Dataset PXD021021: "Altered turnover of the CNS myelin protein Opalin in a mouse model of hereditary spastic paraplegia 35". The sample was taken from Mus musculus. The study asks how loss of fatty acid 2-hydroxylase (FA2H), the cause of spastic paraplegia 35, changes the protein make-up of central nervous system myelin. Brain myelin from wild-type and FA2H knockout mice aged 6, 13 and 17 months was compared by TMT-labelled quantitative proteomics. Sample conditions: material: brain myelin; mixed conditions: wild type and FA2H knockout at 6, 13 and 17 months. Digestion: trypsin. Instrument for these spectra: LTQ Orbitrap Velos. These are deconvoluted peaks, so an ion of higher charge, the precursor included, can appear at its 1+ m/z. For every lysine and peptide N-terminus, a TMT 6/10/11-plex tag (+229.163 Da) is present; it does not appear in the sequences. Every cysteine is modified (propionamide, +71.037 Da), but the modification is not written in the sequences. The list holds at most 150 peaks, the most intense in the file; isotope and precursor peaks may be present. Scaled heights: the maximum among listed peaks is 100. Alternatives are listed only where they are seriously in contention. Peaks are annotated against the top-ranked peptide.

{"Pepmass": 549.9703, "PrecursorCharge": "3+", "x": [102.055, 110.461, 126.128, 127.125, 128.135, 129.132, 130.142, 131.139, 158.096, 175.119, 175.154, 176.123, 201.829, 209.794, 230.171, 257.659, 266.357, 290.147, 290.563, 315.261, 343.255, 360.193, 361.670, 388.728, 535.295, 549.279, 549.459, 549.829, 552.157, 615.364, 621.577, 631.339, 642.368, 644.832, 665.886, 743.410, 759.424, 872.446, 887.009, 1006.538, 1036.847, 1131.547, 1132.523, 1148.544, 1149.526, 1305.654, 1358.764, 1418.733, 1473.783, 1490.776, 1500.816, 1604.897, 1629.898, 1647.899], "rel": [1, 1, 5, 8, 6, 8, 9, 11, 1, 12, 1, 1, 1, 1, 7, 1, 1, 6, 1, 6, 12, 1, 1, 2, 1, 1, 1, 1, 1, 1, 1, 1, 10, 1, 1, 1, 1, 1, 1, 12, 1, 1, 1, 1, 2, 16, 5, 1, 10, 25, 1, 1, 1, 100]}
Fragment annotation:
102.06	Imm-E
126.13	reporter
127.13	reporter
128.14	reporter
129.13	reporter
130.14	reporter
131.14	reporter
175.12	y1
176.12	y1 M+1
230.17	cleaved tag
290.15	y2
315.26	a1
343.26	b1
388.73	y4++
615.36	b7++
642.37	b4
743.41	b5
759.42	y4-NH3
1006.54	y6
1305.65	y9
1358.76	b8
1473.78	b9
1647.90	precursor
Likeliest peptide: LPSDTEKEDR
Reliability: almost certain
Elemental formula: C64[13C]8H120N16[15N]2O25 | Precursor mass error: +0.6 ppm | Intensity explained: 82% | Bond coverage: 7 of 9 | Source protein: Reticulon-4 (Rtn4, Q99P72) | Species: Mus musculus | Measured neutral mass: 1646.889 Da | Stretches of unproven order: P2-D4